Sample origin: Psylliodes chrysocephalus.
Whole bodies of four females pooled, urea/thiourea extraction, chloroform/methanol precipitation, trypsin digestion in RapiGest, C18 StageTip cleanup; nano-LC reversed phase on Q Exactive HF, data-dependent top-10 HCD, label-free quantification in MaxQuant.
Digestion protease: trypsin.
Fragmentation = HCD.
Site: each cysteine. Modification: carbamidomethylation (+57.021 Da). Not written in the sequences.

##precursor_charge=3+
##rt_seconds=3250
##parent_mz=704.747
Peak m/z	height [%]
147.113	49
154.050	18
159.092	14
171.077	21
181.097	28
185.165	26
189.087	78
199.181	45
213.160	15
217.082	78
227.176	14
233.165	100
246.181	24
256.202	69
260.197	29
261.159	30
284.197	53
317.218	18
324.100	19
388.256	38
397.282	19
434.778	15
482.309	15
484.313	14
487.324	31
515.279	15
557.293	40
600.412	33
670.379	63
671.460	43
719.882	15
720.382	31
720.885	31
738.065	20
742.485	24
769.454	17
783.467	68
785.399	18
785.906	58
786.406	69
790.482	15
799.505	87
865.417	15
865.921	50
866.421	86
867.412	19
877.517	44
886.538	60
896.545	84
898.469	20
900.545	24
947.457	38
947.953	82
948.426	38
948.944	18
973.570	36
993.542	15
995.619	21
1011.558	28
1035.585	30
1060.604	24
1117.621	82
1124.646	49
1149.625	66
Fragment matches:
147.11	y1
246.18	y2
317.22	y3
388.26	y4
487.32	y5
600.41	y6
742.49	y8
799.51	y9
886.54	y10
973.57	y11
1060.60	y12
1117.62	y13
227.18	b2
484.31	b4
670.38	b6
783.47	b7
896.55	b8
995.62	b9
199.18	a2
284.20	internal-GLL
Suggested sequence: LIKEEGLLVGSSSGAALVAAVK
Reliability: 99%
Modifications: none
Chemical formula: C94H166N24O30
Intensity explained: 36%
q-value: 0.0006
Source protein: Cystathionine beta-synthase (PSYICH_LOCUS10990, A0A9P0D205)
Residues: 329-350
Order not shown by the fragments: K3-E4, E5-G6
Further peaks fit a co-eluting peptide: FINSASFNALVVK, charge 2, m/z 705.39; its peaks: b2 261.16, y7 790.48, y8 877.52, y10 1035.59, y11 1149.63